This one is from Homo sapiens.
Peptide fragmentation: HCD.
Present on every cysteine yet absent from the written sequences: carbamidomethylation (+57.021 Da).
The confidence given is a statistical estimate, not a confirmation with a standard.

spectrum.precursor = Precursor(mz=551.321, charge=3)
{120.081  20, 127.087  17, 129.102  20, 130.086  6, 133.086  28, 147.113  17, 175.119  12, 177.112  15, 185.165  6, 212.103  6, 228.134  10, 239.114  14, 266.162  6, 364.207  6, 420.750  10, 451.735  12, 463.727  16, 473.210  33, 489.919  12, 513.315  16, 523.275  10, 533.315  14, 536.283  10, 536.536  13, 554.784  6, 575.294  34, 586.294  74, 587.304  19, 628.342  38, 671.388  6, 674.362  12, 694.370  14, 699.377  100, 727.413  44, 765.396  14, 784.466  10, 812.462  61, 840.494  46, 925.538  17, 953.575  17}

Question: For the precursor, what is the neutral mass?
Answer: 1650.941 Da [(m/z − 1.00728) × 3].

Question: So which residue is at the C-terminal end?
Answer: Lysine, written K.

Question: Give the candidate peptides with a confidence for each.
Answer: RNSDLLLLVDTHKK
Match confidence: high, 99%

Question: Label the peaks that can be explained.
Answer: y1 (147.113), y4 (513.315), y5 (628.342), y6 (727.413), y6²⁺ (364.207), y7 (840.494), y7²⁺ (420.750), y8 (953.575), b4 (473.210), b5 (586.294), b6 (699.377), b7 (812.462), b8 (925.538), y1-H2O (129.102), y1-NH3 (130.086), a7 (784.466), internal TH (239.114), internal HK (266.162)